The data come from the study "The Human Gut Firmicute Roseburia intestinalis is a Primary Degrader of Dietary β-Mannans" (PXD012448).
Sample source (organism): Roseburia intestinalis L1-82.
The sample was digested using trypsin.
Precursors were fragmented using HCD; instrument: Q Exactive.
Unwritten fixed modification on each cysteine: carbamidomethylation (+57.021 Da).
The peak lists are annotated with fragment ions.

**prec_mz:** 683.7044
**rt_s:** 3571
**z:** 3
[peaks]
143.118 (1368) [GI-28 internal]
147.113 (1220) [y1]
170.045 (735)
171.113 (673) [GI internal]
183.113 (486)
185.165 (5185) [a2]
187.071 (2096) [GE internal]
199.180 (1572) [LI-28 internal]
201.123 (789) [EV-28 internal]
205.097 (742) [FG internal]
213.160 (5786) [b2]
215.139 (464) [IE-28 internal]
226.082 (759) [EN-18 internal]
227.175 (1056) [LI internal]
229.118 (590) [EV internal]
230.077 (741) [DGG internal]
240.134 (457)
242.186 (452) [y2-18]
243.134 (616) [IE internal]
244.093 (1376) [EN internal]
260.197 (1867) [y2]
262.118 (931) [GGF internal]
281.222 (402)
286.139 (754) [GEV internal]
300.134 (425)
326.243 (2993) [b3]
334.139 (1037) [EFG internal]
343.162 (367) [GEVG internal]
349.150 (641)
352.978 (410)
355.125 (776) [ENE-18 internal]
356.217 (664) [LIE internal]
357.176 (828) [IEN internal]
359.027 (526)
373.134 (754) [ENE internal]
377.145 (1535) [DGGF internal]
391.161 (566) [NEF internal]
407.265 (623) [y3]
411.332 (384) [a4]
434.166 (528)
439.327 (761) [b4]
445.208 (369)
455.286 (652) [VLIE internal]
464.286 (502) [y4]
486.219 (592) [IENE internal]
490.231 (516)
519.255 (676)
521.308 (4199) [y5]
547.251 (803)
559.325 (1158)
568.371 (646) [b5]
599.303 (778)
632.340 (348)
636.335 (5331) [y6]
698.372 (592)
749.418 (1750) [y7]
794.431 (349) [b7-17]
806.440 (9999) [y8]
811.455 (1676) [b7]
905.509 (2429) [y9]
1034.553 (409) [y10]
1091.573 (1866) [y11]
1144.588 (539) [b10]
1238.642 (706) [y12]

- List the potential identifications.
  IVLIENEFGEVGIDGGFLK
Confidence: firm, 99%

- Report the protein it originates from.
  Zinc-binding GTPase YeiR (yeiR_2, A0AAQ2UBZ6), residues 32 to 50 (not unique: other genes encoding it, 1).